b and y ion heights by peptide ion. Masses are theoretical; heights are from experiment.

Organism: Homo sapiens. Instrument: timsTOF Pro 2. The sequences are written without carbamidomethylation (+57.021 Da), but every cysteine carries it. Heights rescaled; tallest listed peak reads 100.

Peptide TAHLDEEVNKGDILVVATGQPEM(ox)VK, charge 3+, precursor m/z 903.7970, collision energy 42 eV
423.235	64	b(4)+
538.262	50	b(5)+
619.312	79	y(5)+
655.305	60	b(12)++
667.305	59	b(6)+
747.371	43	y(6)+
768.389	66	b(14)++
804.392	59	y(7)+
817.923	79	b(15)++
867.457	41	b(16)++
895.416	53	b(8)+
902.976	100	b(17)++
905.440	46	y(8)+
976.477	26	y(9)+
982.010	48	b(19)++
1075.545	29	y(10)+
1309.602	55	b(12)+

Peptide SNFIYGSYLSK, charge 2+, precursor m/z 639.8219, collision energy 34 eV
349.151	62	b(3)+
462.235	29	b(4)+
597.324	100	y(5)+
654.346	76	y(6)+
817.409	79	y(7)+
930.493	15	y(8)+

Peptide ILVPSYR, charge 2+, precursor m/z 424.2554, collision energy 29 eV
227.175	18	b(2)+
326.244	17	b(3)+
510.329	20	b(5)+
522.267	100	y(4)+
621.336	91	y(5)+
734.420	33	y(6)+

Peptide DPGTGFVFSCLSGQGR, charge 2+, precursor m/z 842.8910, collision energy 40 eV
417.220	79	y(4)+
428.178	88	b(5)+
504.252	73	y(5)+
575.246	65	b(6)+
617.337	75	y(6)+
674.314	83	b(7)+
777.367	62	y(7)+
821.383	100	b(8)+
864.399	46	y(8)+
1011.468	95	y(9)+
1110.536	65	y(10)+
1181.530	79	b(11)+
1257.604	49	y(11)+

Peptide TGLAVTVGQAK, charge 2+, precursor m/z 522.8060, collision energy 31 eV
272.160	28	b(3)+
343.198	27	b(4)+
346.208	19	y(3)+
403.230	33	y(4)+
442.266	26	b(5)+
502.298	100	y(5)+
543.314	4	b(6)+
603.346	92	y(6)+
642.382	9	b(7)+
702.414	59	y(7)+
773.452	63	y(8)+
886.536	17	y(9)+
943.557	20	y(10)+

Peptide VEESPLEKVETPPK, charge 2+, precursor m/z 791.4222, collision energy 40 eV
229.118	6	b(2)+
341.218	100	y(3)+
442.266	80	y(4)+
655.330	96	b(6)+
670.377	62	y(6)+
784.372	56	b(7)+
798.472	25	y(7)+
927.515	46	y(8)+
1011.536	43	b(9)+
1040.599	25	y(9)+
1137.651	57	y(10)+
1140.578	73	b(10)+
1224.683	66	y(11)+
1241.626	51	b(11)+
1338.679	10	b(12)+
1353.726	46	y(12)+

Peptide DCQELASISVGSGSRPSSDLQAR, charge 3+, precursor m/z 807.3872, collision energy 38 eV
404.123	38	b(3)+
487.299	39	y(4)+
515.275	36	y(9)++
533.166	65	b(4)+
587.302	49	y(11)++
602.326	22	y(5)+
630.818	51	y(12)++
646.250	47	b(5)+
659.329	35	y(13)++
708.863	48	y(14)++
717.287	51	b(6)+
752.379	46	y(15)++
804.319	27	b(7)+
808.921	31	y(16)++
852.437	100	y(17)++
873.442	9	y(8)+
887.956	66	y(18)++
917.403	18	b(8)+
944.498	71	y(19)++
1004.435	27	b(9)+
1009.019	40	y(20)++
1073.048	32	y(21)++
1088.003	14	b(21)++
1116.576	32	y(10)+
1123.521	47	b(22)++

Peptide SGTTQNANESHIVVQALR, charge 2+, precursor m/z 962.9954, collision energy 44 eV
246.108	100	b(3)+
487.299	55	y(4)+
685.436	92	y(6)+
798.520	63	y(7)+
935.578	66	y(8)+
1438.692	31	b(14)+
1450.776	61	y(13)+

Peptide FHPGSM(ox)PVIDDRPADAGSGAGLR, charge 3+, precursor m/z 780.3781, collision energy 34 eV
285.135	91	b(2)+
382.187	100	b(3)+
526.241	48	b(5)+
564.299	84	y(12)++
673.276	36	b(6)+
688.374	44	y(8)+
971.490	53	y(11)+
1028.000	69	y(21)++
1083.008	45	b(22)++

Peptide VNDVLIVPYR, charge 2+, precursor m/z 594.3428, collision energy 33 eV
214.119	18	b(2)+
329.146	84	b(3)+
338.182	19	y(2)+
428.214	36	b(4)+
435.235	68	y(3)+
534.303	74	y(4)+
541.298	17	b(5)+
647.388	100	y(5)+
654.382	17	b(6)+
753.451	12	b(7)+
760.472	97	y(6)+
859.540	33	y(7)+
974.567	19	y(8)+
1088.610	9	y(9)+

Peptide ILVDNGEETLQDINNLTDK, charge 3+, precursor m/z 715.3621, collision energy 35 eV
227.175	54	b(2)+
326.244	50	b(3)+
852.408	100	y(15)++
909.921	51	y(16)++
959.455	69	y(17)++
971.468	47	b(9)+
1015.997	38	y(18)++
1060.527	29	y(9)+
1274.659	36	y(11)+